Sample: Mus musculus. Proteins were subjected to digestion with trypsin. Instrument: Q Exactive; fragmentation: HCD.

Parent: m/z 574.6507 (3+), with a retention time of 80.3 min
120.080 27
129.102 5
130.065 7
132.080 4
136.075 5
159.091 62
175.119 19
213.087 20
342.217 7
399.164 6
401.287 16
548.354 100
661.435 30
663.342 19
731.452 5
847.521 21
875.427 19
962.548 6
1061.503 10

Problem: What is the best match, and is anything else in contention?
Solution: K[GG]VGYTPDWIFLLR, probability 99%

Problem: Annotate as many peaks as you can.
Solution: 120.080: imm(F); 136.075: imm(Y); 159.091: imm(W); 175.119: y1; 213.087: int. PD; 342.217: b2; 399.164: int. PDW; 401.287: y3; 548.354: y4; 661.435: y5; 663.342: b5; 847.521: y6; 875.427: b7; 962.548: y7; 1061.503: b8

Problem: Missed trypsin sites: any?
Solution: There are none.

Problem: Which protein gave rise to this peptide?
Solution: Clathrin heavy chain 1 (Cltc, Q68FD5), residues 507 to 519; the same sequence is also encoded elsewhere (other genes: 1).

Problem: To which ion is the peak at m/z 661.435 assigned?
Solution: The ion observed at m/z 661.435 is y5. It represents the last 5 residues (IFLLR), charge 1+.

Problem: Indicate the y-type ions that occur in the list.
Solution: y1, y3, y4, y5, y6 and y7.